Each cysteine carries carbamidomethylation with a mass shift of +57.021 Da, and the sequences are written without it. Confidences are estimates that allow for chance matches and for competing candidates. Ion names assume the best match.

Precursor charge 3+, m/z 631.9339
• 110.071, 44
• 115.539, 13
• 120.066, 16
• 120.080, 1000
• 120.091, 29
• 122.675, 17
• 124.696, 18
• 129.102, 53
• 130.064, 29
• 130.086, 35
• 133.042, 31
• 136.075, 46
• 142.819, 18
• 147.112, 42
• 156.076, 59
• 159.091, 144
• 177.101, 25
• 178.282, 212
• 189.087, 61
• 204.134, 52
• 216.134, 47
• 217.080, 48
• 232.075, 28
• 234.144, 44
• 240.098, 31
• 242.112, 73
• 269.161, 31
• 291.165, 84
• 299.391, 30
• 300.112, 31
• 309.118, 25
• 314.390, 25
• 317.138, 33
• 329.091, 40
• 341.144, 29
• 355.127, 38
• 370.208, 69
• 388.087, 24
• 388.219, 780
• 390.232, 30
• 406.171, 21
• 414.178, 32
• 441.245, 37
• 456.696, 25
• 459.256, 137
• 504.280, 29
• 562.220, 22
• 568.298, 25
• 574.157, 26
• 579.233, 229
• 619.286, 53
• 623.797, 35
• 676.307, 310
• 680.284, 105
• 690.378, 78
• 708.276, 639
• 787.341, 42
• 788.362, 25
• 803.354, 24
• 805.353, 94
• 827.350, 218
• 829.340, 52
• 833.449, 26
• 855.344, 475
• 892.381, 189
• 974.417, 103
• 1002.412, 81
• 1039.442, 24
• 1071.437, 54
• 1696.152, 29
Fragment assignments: imm F = 120.080, y_1-H2O = 129.102, y_1-NH3 = 130.086, a_1 = 133.042, y_1 = 147.112, internal SE-CO = 189.087, y_2-H2O = 216.134, internal SE = 217.080, internal CA = 232.075, y_2 = 234.144, internal PGS = 242.112, y_3 = 291.165, b_2-NH3 = 300.112, b_2 = 317.138, y_4-H2O = 370.208, y_4 = 388.219, y_5-H2O = 441.245, y_5 = 459.256, b_4 = 579.233, y_6 = 619.286, y_7 = 676.307, a_5 = 680.284, b_5 = 708.276, y_8-H2O = 787.341, y_8 = 805.353, a_6 = 827.350, b_6 = 855.344, y_9 = 892.381, a_7 = 974.417, b_7 = 1002.412, y_10 = 1039.442, b_8-H2O = 1071.437
Putative peptide: CRFDEFFSEGCAPGSK, very high
Modifications: only the fixed ones | Molecular formula: C81H116N22O27S2 | Bond coverage: 13 of 15 | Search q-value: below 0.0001 | Protein's organism: Homo sapiens | Observed mass: 1892.780 Da | Termini: one end was not made by the enzyme

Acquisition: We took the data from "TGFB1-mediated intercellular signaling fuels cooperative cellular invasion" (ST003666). The biological material was derived from Homo sapiens. Proteolysis was carried out with trypsin. Measured on Thermo Orbitrap Fusion Lumos Tribrid (HCD).